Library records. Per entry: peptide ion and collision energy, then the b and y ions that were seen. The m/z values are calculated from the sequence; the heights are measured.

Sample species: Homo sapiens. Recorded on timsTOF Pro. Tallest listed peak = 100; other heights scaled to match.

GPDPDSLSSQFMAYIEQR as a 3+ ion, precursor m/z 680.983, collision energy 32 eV
270.108 [53%] <b3+>
367.161 [25%] <b4+>
432.220 [100%] <y3+>
482.188 [55%] <b5+>
545.304 [81%] <y4+>
682.304 [53%] <b7+>
708.367 [43%] <y5+>
779.405 [66%] <y6+>
780.380 [73%] <y13++>
886.420 [15%] <y15++>
910.445 [27%] <y7+>
984.427 [27%] <b10+>
1057.514 [45%] <y8+>
1131.495 [29%] <b11+>
1272.604 [8%] <y10+>

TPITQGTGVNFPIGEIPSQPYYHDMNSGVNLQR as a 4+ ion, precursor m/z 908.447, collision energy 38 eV
312.192 [15%] <b3+>
413.239 [32%] <b4+>
530.305 [19%] <y4+>
541.298 [68%] <b5+>
598.320 [30%] <b6+>
629.373 [27%] <y5+>
686.394 [28%] <y6+>
699.367 [35%] <b7+>
717.333 [38%] <y12++>
756.389 [32%] <b8+>
773.426 [38%] <y7+>
847.391 [49%] <y14++>
855.457 [56%] <b9+>
887.469 [39%] <y8+>
911.420 [45%] <y15++>
954.937 [50%] <y16++>
969.500 [32%] <b10+>
1003.463 [100%] <y17++>
1018.510 [24%] <y9+>
1060.005 [65%] <y18++>
1116.568 [41%] <b11+>
1124.526 [48%] <y19++>
1133.537 [5%] <y10+>
1153.037 [80%] <y20++>
1209.579 [53%] <y21++>
1249.621 [37%] <b23++>
1258.105 [46%] <y22++>

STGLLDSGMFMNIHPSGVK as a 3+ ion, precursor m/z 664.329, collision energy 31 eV
359.193 [57%] <b4+>
487.287 [54%] <y5+>
491.761 [100%] <y9++>
565.295 [23%] <y10++>
624.346 [48%] <y6+>
659.326 [80%] <y12++>
702.842 [62%] <y13++>
760.355 [72%] <y14++>
816.897 [67%] <y15++>
851.473 [19%] <y8+>
873.439 [26%] <y16++>
982.514 [36%] <y9+>

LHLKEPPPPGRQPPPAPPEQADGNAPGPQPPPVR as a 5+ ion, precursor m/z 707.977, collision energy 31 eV
251.150 [40%] <b2+>
283.176 [56%] <y5++>
359.716 [47%] <b6++>
364.234 [54%] <b3+>
371.240 [27%] <y3+>
395.732 [51%] <y7++>
408.242 [100%] <b7++>
456.769 [10%] <b8++>
468.293 [29%] <y4+>
472.769 [49%] <y9++>
492.329 [42%] <b4+>
565.309 [58%] <y11++>
565.346 [74%] <y5+>
621.372 [29%] <b5+>
675.886 [55%] <b12++>
693.404 [38%] <y6+>
718.425 [44%] <b6+>
750.881 [61%] <y15++>
790.457 [29%] <y7+>
815.477 [31%] <b7+>
821.465 [76%] <b15++>
847.478 [30%] <y8+>
856.983 [54%] <b16++>
912.455 [42%] <y18++>
944.531 [37%] <y9+>
1015.568 [27%] <y10+>
1018.557 [39%] <b19++>
1082.587 [5%] <b20++>
1129.611 [24%] <y11+>

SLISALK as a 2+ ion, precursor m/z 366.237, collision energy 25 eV
260.197 [80%] <y2+>
314.207 [59%] <b3+>
331.234 [76%] <y3+>
401.239 [29%] <b4+>
418.266 [98%] <y4+>
531.350 [100%] <y5+>
644.434 [39%] <y6+>

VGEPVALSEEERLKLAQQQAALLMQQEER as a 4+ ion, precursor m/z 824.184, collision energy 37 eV
286.140 [56%] <b3+>
304.162 [62%] <y2+>
345.164 [94%] <y5++>
383.193 [66%] <b4+>
433.204 [78%] <y3+>
467.227 [66%] <y7++>
482.261 [85%] <b5+>
523.769 [72%] <y8++>
553.298 [68%] <b6+>
559.287 [54%] <y9++>
561.263 [81%] <y4+>
689.321 [100%] <y5+>
769.415 [79%] <b14++>
820.362 [54%] <y6+>
822.412 [44%] <y14++>
933.446 [54%] <y7+>
989.534 [26%] <b18++>
1011.499 [18%] <b10+>
1046.530 [49%] <y8+>
1053.563 [56%] <b19++>
1089.082 [63%] <b20++>
1117.567 [38%] <y9+>
1124.600 [42%] <b21++>
1181.142 [64%] <b22++>
1188.604 [71%] <y10+>

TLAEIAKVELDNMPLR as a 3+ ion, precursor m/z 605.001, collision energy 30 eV
286.176 [12%] <b3+>
288.203 [59%] <y2+>
364.221 [39%] <b7++>
385.256 [67%] <y3+>
415.219 [7%] <b4+>
516.296 [39%] <y4+>
528.303 [50%] <b5+>
599.340 [27%] <b6+>
607.832 [61%] <y10++>
630.339 [52%] <y5+>
643.350 [73%] <y11++>
649.354 [42%] <b12++>
699.892 [45%] <y12++>
714.874 [54%] <b13++>
727.435 [32%] <b7+>
745.366 [54%] <y6+>
764.414 [47%] <y13++>
799.932 [100%] <y14++>
858.450 [31%] <y7+>
955.546 [14%] <b9+>
987.493 [49%] <y8+>
1086.561 [54%] <y9+>

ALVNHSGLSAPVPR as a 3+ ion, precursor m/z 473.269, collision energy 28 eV
234.650 [100%] <y4++>
371.240 [66%] <y3+>
396.722 [46%] <b8++>
468.293 [48%] <y4+>
535.299 [35%] <b5+>
539.330 [86%] <y5+>
617.339 [35%] <y12++>
626.362 [74%] <y6+>
679.352 [58%] <b7+>
796.468 [48%] <y8+>
879.468 [17%] <b9+>
883.500 [83%] <y9+>